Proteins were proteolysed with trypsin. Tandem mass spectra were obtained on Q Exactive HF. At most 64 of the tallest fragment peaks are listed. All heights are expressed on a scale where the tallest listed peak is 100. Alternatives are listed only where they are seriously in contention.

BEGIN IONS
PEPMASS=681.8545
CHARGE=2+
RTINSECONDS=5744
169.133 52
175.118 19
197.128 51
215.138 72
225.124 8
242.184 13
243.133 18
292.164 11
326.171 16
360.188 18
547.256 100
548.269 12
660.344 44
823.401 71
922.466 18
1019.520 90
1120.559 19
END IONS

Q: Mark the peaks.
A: 175.118: y_1, 547.256: y_6, 660.344: y_7, 823.401: y_8, 922.466: y_9, 1019.520: y_10, 1120.559: y_11, 243.133: b_2, 225.124: b_2-H2O, 326.171: b_3-H2O, 215.138: a_2, 169.133: int PV-CO, 197.128: int PV, 360.188: int PVY

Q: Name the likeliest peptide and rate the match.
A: EITPVYIGGNGSR (confident)